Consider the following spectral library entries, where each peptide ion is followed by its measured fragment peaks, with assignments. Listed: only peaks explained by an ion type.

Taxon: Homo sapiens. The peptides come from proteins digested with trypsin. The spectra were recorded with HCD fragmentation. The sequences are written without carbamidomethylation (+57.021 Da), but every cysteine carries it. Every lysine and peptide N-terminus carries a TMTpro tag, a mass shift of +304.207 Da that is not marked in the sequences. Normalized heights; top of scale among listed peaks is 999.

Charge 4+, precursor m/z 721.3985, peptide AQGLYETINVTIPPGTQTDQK
136.076 742 imm(Y)
186.124 99 int(NV-CO)
214.118 110 int(NV)
228.134 85 int(IN)
293.113 142 int(YE)
305.215 139 whole tag
376.252 111 b1
451.321 465 y1
561.331 364 b3
579.379 231 y2
629.341 140 y9-H2O++
638.347 578 y9++
638.848 895 y9++ isotope
646.421 122 a4
674.416 999 b4
694.406 156 y3
795.453 151 y4
837.479 294 b5
966.521 215 b6
1049.558 228 b7-H2O
1067.571 132 b7
1068.573 153 b7 isotope
1276.691 114 b9-H2O
Est. probability: 0.99

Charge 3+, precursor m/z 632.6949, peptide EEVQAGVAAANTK
115.086 68 int(AA-CO)
143.081 104 int(AA)
200.103 55 int(QA)
228.134 127 int(VQ)
257.124 75 int(QAG)
305.216 68 whole tag
324.704 69 y3-H2O++
325.197 65 y3-NH3++
434.259 87 b1
451.321 352 y1
552.368 289 y2
563.300 546 b2
634.374 71 a3
644.359 85 b3-H2O
648.401 94 y3-H2O
649.385 140 y3-NH3
662.368 586 b3
666.411 390 y3
719.437 62 y4-H2O
720.422 107 y4-NH3
737.448 251 y4
772.415 56 b4-H2O
790.424 416 b4
808.485 174 y5
861.461 206 b5
879.522 113 y6
901.459 56 b6-NH3
918.485 999 b6
1017.551 100 b7
1088.590 54 b8
Est. probability: 0.99

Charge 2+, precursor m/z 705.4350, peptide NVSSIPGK
305.216 769 whole tag
419.260 358 b1
451.321 999 y1
605.397 928 y3
692.387 436 b4
805.472 268 b5
Est. probability: 0.90